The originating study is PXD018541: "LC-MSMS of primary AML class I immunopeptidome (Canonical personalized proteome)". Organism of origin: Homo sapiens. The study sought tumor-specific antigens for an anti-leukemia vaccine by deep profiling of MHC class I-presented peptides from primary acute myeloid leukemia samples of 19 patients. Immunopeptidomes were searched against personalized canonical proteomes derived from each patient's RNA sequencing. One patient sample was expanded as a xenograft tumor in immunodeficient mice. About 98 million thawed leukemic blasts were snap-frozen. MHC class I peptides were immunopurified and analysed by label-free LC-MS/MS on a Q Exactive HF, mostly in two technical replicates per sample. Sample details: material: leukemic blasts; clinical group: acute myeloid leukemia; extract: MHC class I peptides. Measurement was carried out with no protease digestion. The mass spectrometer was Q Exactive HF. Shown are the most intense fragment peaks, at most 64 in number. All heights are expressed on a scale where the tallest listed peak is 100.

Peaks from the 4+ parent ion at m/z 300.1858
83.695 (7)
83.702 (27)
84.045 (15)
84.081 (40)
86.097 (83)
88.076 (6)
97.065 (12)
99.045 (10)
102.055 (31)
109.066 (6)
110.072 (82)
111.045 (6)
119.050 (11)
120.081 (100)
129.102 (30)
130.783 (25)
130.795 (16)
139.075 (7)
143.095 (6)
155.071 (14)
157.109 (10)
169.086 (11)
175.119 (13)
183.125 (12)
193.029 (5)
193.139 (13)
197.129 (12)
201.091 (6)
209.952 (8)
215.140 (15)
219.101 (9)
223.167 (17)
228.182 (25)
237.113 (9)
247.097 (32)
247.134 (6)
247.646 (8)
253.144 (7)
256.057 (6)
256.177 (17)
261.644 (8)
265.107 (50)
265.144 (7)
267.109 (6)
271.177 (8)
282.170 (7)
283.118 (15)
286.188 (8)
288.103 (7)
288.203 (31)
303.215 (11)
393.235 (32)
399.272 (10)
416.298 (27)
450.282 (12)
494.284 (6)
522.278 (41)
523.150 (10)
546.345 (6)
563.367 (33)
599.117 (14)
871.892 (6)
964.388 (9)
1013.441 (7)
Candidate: RVHEIFKRI
Match confidence: high, 99%
Mods: none; Precursor error: -0.1 ppm; Backbone bonds with an ion: 6 of 8; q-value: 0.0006; Organism: Homo sapiens; Residues whose order the peaks leave open: R1-V2, R8-I9
Identified fragments:
y2: 288.203
y3: 416.298
y4: 563.367
b2: 256.177
b3: 393.235
b4: 522.278
b4²⁺: 261.644
y2-NH3: 271.177
y3-NH3: 399.272
y4-NH3: 546.345
a2: 228.182
a4: 494.284
int. HE: 267.109
immonium E-H2O: 84.045
immonium K-NH3: 84.081
immonium L/I: 86.097
immonium E: 102.055
immonium H: 110.072
immonium F: 120.081